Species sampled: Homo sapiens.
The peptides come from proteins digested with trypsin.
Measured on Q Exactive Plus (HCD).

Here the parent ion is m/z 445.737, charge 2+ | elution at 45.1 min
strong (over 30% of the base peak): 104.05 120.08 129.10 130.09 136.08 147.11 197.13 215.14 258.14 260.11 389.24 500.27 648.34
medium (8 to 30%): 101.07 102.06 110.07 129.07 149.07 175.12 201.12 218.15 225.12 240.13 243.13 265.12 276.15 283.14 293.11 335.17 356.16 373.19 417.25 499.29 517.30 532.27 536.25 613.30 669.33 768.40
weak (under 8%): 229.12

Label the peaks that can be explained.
[(101.07, "Q immonium"), (102.06, "a1"), (104.05, "M immonium"), (129.10, "y1-H2O"), (130.09, "y1-NH3"), (147.11, "y1"), (215.14, "a2"), (225.12, "b2-H2O"), (243.13, "b2"), (258.14, "y2-H2O"), (260.11, "int. MQ"), (276.15, "y2"), (356.16, "b3-H2O"), (373.19, "int. LMQ"), (389.24, "y3"), (499.29, "y4-H2O"), (500.27, "y4-NH3"), (517.30, "y4"), (648.34, "y5")]

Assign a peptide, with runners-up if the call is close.
ELMQLEK
ID confidence: firm, 99%
Further peaks fit a co-eluting peptide: FYEEVHDLER (3+), giving y1 175.12, y3 417.25, y4 532.27, y5 669.33, y6 768.40